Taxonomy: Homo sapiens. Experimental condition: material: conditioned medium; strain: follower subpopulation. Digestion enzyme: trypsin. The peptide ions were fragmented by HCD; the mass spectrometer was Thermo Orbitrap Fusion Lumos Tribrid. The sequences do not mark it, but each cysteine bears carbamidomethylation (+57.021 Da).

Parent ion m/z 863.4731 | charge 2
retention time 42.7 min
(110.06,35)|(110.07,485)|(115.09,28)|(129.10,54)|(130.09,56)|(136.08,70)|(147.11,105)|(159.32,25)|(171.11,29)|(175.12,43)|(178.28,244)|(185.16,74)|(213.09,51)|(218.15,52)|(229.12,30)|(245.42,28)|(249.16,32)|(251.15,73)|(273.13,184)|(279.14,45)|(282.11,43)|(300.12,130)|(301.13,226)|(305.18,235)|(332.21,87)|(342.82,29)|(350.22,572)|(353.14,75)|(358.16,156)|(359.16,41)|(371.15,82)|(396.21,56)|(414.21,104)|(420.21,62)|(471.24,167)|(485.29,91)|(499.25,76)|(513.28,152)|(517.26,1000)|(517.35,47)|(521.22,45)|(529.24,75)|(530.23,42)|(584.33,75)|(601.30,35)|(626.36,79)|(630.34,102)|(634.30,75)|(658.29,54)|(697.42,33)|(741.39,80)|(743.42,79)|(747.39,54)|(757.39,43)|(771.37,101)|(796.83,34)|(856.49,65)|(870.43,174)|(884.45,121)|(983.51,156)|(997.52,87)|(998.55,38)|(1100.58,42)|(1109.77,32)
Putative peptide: VIHYIDELLIPDSAK [confident, 99%]
Modifications: none; Error: -1.9 ppm; Share of listed intensity explained: 77%; Backbone bonds with an ion: 13 of 14; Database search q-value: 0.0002; From protein: Transforming growth factor-beta-induced protein ig-h3 (TGFBI, Q15582); Observed mass: 1724.932 Da; Residues whose order the peaks leave open: V1-I2
Peak assignments: 517.26: y5, 350.22: b3, 110.07: H immonium, 305.18: y3, 301.13: internal HY, 273.13: internal HY-CO, 870.43: b7, 471.24: internal IDEL, 358.16: internal IDE, 983.51: b8, 513.28: b4, 300.12: internal PDS, 147.11: y1, 414.21: internal IHY, 630.34: y6, 485.29: a4, 332.21: b3-H2O, 371.15: internal PDSA, 741.39: b6, 743.42: y7, 626.36: b5, 499.25: y5-H2O, 529.24: internal HYID, 185.16: a2, 251.15: internal IH, 136.08: Y immonium, 420.21: y4, 130.09: y1-NH3, 129.10: y1-H2O, 218.15: y2, 213.09: internal PD, 521.22: internal YIDE, 757.39: y13^2, 282.11: internal PDS-H2O, 1100.58: y10, 229.12: internal ID